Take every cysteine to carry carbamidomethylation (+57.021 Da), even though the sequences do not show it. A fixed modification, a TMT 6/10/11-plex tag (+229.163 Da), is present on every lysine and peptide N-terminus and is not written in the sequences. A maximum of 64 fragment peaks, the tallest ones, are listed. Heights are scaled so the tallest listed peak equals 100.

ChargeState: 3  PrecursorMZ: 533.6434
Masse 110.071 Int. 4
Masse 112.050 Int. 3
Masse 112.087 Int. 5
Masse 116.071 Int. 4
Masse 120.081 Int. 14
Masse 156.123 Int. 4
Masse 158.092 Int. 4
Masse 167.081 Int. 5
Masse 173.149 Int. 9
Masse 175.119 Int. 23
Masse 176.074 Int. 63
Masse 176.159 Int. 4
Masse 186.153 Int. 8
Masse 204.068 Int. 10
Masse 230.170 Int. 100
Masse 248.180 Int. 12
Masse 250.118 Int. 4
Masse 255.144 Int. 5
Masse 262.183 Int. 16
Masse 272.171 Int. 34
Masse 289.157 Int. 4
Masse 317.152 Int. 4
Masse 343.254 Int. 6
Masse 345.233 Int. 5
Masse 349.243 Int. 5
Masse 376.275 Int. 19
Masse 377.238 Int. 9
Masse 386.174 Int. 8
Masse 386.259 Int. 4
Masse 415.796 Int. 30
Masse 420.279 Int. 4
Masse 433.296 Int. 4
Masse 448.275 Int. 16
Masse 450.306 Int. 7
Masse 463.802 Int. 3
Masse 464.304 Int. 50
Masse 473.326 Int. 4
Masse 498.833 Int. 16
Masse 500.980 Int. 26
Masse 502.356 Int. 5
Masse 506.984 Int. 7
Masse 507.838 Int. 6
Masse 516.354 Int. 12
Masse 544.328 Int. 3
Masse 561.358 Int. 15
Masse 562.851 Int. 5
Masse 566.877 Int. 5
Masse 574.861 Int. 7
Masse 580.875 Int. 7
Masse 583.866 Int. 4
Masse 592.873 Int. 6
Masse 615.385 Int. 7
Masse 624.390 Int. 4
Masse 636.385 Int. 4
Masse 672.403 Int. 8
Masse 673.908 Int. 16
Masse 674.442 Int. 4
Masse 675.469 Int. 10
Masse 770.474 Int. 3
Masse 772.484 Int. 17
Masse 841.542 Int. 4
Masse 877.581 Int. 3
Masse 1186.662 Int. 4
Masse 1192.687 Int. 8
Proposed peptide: FAILKES(ph)PR 0.90
Modifications: phosphorylation on S7 | Calculated monoisotopic mass: 1597.8999 Da | Error: +5.3 ppm | Bond coverage: 8 of 8 | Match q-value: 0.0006 | Protein match: Rho GTPase-activating protein 21 (ARHGAP21, Q5T5U3) | Location: 1521-1529 | Order not shown by the fragments: none
Annotated peaks:
Masse 110.071 Int. 4 n/a
Masse 112.050 Int. 3 n/a
Masse 112.087 Int. 5 immonium R-NH3
Masse 116.071 Int. 4 n/a
Masse 120.081 Int. 14 immonium F
Masse 156.123 Int. 4 n/a
Masse 158.092 Int. 4 y1-NH3
Masse 167.081 Int. 5 n/a
Masse 173.149 Int. 9 n/a
Masse 175.119 Int. 23 y1
Masse 176.074 Int. 63 n/a
Masse 176.159 Int. 4 n/a
Masse 186.153 Int. 8 n/a
Masse 204.068 Int. 10 n/a
Masse 230.170 Int. 100 whole tag
Masse 248.180 Int. 12 n/a
Masse 250.118 Int. 4 n/a
Masse 255.144 Int. 5 y2-NH3
Masse 262.183 Int. 16 n/a
Masse 272.171 Int. 34 y2
Masse 289.157 Int. 4 n/a
Masse 317.152 Int. 4 n/a
Masse 343.254 Int. 6 n/a
Masse 345.233 Int. 5 n/a
Masse 349.243 Int. 5 a1
Masse 376.275 Int. 19 n/a
Masse 377.238 Int. 9 b1
Masse 386.174 Int. 8 n/a
Masse 386.259 Int. 4 n/a
Masse 415.796 Int. 30 n/a
Masse 420.279 Int. 4 a2
Masse 433.296 Int. 4 n/a
Masse 448.275 Int. 16 b2
Masse 450.306 Int. 7 n/a
Masse 463.802 Int. 3 n/a
Masse 464.304 Int. 50 n/a
Masse 473.326 Int. 4 n/a
Masse 498.833 Int. 16 n/a
Masse 500.980 Int. 26 p-H3PO4^3
Masse 502.356 Int. 5 n/a
Masse 506.984 Int. 7 n/a
Masse 507.838 Int. 6 b5-NH3^2
Masse 516.354 Int. 12 b5^2
Masse 544.328 Int. 3 n/a
Masse 561.358 Int. 15 b3
Masse 562.851 Int. 5 y8-H3PO4^2
Masse 566.877 Int. 5 n/a
Masse 574.861 Int. 7 n/a
Masse 580.875 Int. 7 b6^2
Masse 583.866 Int. 4 n/a
Masse 592.873 Int. 6 n/a
Masse 615.385 Int. 7 b7-H3PO4^2
Masse 624.390 Int. 4 n/a
Masse 636.385 Int. 4 n/a
Masse 672.403 Int. 8 n/a
Masse 673.908 Int. 16 n/a
Masse 674.442 Int. 4 b4
Masse 675.469 Int. 10 n/a
Masse 770.474 Int. 3 n/a
Masse 772.484 Int. 17 n/a
Masse 841.542 Int. 4 n/a
Masse 877.581 Int. 3 n/a
Masse 1186.662 Int. 4 n/a
Masse 1192.687 Int. 8 n/a

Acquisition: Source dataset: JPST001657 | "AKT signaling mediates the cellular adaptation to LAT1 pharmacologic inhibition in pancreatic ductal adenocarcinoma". The sample material stems from Homo sapiens. Cell lysates digested, labelled with tandem mass tags, phosphopeptides enriched by immobilized metal affinity chromatography (stepwise elution fractions); LC-MS/MS on a Q Exactive with MS2-based TMT quantitation. enzyme=trypsin. The experiment used Q Exactive as its mass spectrometer.